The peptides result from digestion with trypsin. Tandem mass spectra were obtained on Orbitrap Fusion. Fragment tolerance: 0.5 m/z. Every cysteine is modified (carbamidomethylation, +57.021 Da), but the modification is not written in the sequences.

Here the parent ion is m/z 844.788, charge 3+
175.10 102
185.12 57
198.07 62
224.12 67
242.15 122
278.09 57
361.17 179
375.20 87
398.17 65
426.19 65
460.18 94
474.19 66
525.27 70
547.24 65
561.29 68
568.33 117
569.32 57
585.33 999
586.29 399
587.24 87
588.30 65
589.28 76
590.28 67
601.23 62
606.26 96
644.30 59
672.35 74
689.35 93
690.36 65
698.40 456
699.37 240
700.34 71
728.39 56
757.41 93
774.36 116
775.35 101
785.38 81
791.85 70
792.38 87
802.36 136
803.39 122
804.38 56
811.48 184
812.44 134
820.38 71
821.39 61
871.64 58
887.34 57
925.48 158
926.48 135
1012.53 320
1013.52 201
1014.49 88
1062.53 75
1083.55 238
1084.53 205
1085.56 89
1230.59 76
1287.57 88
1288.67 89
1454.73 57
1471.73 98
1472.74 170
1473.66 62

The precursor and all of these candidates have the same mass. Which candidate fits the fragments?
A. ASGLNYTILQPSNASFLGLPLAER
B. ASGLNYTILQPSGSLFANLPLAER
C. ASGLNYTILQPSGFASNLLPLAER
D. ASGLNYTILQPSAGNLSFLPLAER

Candidate C. Series b and y, matched ions: 10 for A, 11 for B, 14 for C and 9 for D.

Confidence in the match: 99%
Fragment ions: 175.10 is y1, 375.20 is y3, 585.33 is y5, 698.40 is y6, 811.48 is y7, 925.48 is y8, 1012.53 is y9, 1083.55 is y10, 1230.59 is y11, 1287.57 is y12, 644.30 is y12^2, 1471.73 is y14, 606.26 is b6, 820.38 is b8, 568.33 is y5-NH3, 1454.73 is y14-NH3, 198.07 is b3-H2O, 426.19 is b5-NH3, 589.28 is b6-NH3, 689.35 is b7-H2O, 802.36 is b8-H2O, 792.38 is a8, 569.32 is y5-NH3 M+1, 586.29 is y5 M+1, 699.37 is y6 M+1, 1013.52 is y9 M+1, 1084.53 is y10 M+1, 1288.67 is y12 M+1